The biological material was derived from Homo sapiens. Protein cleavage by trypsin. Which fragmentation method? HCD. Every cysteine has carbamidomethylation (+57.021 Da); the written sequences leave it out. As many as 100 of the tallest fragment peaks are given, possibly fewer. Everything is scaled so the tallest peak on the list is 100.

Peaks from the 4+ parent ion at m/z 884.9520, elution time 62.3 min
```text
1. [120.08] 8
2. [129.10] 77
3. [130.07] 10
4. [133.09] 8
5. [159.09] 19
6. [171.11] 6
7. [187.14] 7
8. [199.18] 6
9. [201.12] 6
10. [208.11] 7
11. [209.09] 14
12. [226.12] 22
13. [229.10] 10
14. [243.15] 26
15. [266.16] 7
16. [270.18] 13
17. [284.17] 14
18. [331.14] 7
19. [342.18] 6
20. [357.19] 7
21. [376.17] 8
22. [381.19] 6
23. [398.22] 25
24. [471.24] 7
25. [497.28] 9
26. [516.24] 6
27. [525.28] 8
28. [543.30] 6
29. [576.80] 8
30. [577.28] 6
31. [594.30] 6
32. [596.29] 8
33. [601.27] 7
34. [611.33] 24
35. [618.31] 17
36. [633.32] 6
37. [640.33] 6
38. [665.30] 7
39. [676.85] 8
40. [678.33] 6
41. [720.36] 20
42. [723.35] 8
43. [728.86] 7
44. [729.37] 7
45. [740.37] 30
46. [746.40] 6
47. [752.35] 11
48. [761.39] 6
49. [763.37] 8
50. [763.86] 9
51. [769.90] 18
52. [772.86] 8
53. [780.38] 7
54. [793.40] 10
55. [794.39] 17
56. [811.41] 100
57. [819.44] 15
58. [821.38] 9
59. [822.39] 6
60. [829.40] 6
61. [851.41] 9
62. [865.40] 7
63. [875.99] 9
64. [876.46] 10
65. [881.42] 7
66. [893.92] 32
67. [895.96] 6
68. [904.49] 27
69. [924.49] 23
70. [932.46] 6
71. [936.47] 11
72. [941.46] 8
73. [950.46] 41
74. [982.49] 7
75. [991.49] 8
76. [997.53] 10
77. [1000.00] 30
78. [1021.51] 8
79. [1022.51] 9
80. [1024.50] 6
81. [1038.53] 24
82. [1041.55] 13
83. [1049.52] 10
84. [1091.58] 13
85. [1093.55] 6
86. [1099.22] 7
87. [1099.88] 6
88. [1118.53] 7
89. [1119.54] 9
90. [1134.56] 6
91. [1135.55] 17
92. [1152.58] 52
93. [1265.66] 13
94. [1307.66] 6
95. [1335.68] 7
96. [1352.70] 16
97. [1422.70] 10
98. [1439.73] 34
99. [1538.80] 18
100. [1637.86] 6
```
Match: KNPMFKFETTMTSWGLVVSSINNIAENVNHK [99%]
Modified residues: none
Chemical formula: C157H246N42O47S2
Backbone bonds with an ion: 24 of 30
Organism: Homo sapiens
Observed mass: 3535.779 Da
Fragment ions: F immonium = 120.08, y1-H2O = 129.10, W immonium = 159.09, internal-GL = 171.11, internal-SI = 201.12, b2-NH3 = 226.12, b2 = 243.15, y2-H2O = 266.16, internal-GLV = 270.18, y2 = 284.17, internal-SWG = 331.14, internal-INN = 342.18, internal-PMF = 376.17, y3-NH3 = 381.19, y3 = 398.22, b4 = 471.24, y4 = 497.28, y10++ = 576.80, b14+++ = 577.28, y5-NH3 = 594.30, b15+++ = 596.29, y5 = 611.33, b5 = 618.31, y12++ = 676.85, b11++ = 678.33, y13++ = 720.36, b12++ = 728.86, b6-NH3 = 729.37, y6 = 740.37, b6 = 746.40, y14-NH3++ = 761.39, b13-H2O++ = 763.37, b13-NH3++ = 763.86, y14++ = 769.90, internal-PMFKFE = 780.38, y7-H2O = 793.40, y7-NH3 = 794.39, y7 = 811.41, y15++ = 819.44, b14++ = 865.40, y16++ = 875.99, b15++ = 893.92, y17++ = 904.49, y8 = 924.49, b16-H2O++ = 941.46, b16++ = 950.46, y18++ = 997.53, b17++ = 1000.00, y9-NH3 = 1021.51, b8 = 1022.51, y9 = 1038.53, b18++ = 1049.52, y20++ = 1091.58, y10-H2O = 1134.56, y10-NH3 = 1135.55, y10 = 1152.58, y11 = 1265.66, y12-NH3 = 1335.68, y12 = 1352.70, y13-NH3 = 1422.70, y13 = 1439.73, y14 = 1538.80, y15 = 1637.86